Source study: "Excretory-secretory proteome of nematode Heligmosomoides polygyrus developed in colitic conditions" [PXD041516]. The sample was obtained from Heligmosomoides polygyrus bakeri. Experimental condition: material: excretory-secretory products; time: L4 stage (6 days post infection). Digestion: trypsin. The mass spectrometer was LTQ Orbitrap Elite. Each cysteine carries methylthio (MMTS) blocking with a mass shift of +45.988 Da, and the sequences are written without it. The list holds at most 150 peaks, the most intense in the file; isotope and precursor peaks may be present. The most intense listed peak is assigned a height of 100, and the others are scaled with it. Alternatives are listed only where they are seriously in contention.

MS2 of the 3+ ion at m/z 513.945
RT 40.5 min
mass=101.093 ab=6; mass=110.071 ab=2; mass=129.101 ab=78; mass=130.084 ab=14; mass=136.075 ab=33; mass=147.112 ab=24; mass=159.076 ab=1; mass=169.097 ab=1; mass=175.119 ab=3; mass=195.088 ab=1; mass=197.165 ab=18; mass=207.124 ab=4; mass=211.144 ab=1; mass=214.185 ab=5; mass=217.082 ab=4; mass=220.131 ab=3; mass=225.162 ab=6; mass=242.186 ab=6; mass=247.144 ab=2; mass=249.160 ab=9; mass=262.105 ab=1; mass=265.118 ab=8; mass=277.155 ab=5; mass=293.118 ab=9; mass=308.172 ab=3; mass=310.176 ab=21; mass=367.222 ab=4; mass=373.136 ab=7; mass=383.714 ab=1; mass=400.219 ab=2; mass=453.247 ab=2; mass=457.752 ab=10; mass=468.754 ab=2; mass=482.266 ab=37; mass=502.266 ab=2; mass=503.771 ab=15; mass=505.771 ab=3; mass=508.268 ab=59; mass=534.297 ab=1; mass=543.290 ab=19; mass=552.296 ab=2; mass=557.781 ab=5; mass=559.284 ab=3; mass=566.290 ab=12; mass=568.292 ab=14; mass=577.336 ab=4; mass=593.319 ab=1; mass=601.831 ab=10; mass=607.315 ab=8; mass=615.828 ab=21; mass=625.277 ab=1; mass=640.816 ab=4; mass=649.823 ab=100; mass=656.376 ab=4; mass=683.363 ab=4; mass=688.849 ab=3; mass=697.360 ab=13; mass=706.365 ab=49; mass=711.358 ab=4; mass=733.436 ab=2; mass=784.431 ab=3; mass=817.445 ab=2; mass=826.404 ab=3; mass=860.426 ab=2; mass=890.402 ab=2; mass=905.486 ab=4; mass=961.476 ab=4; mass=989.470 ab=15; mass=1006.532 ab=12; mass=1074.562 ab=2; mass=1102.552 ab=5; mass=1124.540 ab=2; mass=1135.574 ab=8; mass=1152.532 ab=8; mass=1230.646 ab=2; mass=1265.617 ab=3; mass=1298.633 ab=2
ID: KIYETGDRPAVYK [0.99]
Mods: none | Formula: C70H110N18O21 | Theoretical neutral mass: 1538.8093 Da | Explained intensity: 69% | Protein: F-BAR domain-containing protein (HPBE_LOCUS9834, A0A3P7ZEG5) | Position in protein: 1369-1381 | Organism: Heligmosomoides polygyrus
Assignments: y1-H2O 129.10; imm. Y 136.08; y1 147.11; int TG 159.08; int PA 169.10; b2-NH3 225.16; b2 242.19; int IY-CO 249.16; int IY 277.16; y2 310.18; y6^2+ 367.22; y8^2+ 453.25; y9^2+ 503.77; parent-NH3^3+ 508.27; b4 534.30; b10-NH3^2+ 557.78; y10-H2O^2+ 559.28; b10^2+ 566.29; y10^2+ 568.29; y5 577.34; b11-NH3^2+ 607.32; b11^2+ 615.83; y11-H2O^2+ 640.82; y11^2+ 649.82; b12-NH3^2+ 688.85; b12^2+ 697.36; y12^2+ 706.37; y6 733.44; y8 905.49; y9 1006.53; y10 1135.57; b11 1230.65; y11 1298.63